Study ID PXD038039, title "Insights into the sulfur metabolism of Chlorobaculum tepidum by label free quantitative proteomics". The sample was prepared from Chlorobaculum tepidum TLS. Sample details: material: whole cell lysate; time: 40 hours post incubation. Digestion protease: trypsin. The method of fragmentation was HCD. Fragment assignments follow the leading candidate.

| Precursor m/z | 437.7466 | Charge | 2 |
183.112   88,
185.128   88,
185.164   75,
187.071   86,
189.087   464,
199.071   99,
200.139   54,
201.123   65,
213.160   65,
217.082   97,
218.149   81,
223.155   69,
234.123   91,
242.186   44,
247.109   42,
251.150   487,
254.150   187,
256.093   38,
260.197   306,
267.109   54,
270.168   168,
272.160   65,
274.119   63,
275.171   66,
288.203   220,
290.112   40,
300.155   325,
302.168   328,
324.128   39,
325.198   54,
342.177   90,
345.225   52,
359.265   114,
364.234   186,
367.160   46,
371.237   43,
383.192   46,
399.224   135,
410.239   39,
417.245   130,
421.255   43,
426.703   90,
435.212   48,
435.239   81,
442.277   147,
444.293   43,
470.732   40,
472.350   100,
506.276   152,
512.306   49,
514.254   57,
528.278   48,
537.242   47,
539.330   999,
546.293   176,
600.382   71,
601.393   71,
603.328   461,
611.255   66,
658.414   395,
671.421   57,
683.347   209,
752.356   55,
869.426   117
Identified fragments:
- a2, 189.087
- b2-18, 199.071
- b2, 217.082
- y2-18, 242.186
- b3-18, 256.093
- y2, 260.197
- y3, 359.265
- y4, 472.350
- y5, 601.393
- y6, 658.414
Suggested sequence: DTGELVLK - 99%
Formula: C38H67N9O14
Precursor mass error: -2.4 ppm
Matched intensity: 20%
Cleavages seen: 5 of 7
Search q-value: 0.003
Organism: Chlorobaculum tepidum
Neutral mass: 873.479 Da
Stretches of unproven order: D1-T2, L7-K8
Looks chimeric with: TALSAWHEAAGAK, charge 3, m/z 438.23; its peaks: y2 218.149, y3 275.171, y5 417.245, y7 683.347, y8 869.426